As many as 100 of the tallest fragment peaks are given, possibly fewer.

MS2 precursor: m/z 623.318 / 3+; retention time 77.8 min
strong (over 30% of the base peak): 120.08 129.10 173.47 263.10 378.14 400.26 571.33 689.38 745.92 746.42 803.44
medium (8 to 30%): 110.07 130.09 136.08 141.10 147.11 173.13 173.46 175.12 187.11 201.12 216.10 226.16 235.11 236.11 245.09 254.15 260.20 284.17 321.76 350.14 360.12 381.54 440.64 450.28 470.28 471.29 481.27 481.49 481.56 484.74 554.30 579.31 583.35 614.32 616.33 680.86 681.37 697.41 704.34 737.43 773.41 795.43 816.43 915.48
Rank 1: [Formyl]-SFDLGRPGGAGQNISVHK
Estimated probability: 30%
Alternative assignments: S[Formyl]FDLGRPGGAGQNISVHK [5%]
Peak assignments (top candidate): Imm-H = 110.07, Imm-F = 120.08, y1-H2O = 129.10, y1-NH3 = 130.09, y1 = 147.11, internal IS-CO = 173.13, internal SV = 187.11, internal IS = 201.12, a2 = 235.11, b2-H2O = 245.09, b2 = 263.10, y2 = 284.17, a3 = 350.14, b3-H2O = 360.12, b3 = 378.14, y4 = 470.28, b10-H2O++ = 484.74, y5 = 583.35, y14-NH3++ = 680.86, y14-NH3++ M+1 = 681.37, y14++ = 689.38, y6 = 697.41, b6 = 704.34, y15++ = 745.92, y15++ M+1 = 746.42, y16++ = 803.44

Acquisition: Sampled organism(s): Homo sapiens. Experimental condition: material: immortalized podocytes, streptavidin pulldown; treatment: BioID bait Cdc42; genotype: wild type. The peptides result from digestion with trypsin. The measurements were made on Orbitrap Fusion.